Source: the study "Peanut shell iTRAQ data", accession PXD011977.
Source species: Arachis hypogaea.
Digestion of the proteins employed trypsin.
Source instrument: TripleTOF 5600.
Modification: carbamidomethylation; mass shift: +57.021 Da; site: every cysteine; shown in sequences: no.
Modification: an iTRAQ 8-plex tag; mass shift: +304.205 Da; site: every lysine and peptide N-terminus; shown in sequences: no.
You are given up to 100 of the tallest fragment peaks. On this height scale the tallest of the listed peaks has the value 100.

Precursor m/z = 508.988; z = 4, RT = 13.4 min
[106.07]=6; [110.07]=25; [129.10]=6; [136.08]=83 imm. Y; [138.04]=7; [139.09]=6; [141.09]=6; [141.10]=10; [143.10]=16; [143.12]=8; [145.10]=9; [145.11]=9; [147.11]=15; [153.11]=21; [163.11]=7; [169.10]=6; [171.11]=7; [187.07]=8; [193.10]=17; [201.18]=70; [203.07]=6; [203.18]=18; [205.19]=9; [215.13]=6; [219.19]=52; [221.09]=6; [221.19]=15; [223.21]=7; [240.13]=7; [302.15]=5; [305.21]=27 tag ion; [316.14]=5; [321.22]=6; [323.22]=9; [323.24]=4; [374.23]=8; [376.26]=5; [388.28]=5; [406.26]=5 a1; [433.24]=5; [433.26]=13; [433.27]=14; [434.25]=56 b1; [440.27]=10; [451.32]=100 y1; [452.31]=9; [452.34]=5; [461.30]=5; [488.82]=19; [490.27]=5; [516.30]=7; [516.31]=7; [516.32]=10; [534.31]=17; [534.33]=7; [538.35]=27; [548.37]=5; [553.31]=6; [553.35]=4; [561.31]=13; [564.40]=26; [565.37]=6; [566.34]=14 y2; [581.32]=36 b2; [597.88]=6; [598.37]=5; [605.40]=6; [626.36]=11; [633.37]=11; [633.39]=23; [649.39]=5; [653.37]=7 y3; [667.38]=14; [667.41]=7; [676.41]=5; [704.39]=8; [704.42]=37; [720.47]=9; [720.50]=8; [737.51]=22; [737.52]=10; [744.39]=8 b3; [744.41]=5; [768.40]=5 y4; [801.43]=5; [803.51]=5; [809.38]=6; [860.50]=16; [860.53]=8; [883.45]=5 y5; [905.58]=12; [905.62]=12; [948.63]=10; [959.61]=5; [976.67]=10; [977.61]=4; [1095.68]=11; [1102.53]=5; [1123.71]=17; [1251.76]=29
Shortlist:
#1 EFYGEGYDDSDK [near certain, 99%]
Modified residues: only the fixed ones
Formula: C76[13C]14H129N19[15N]2O32
Monoisotopic mass: 2031.9523 Da
Matched intensity: 26%
Bonds covered: 8 of 11
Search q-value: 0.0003
Neutral mass: 2031.923 Da
Residues the ladder does not order: G4-Y7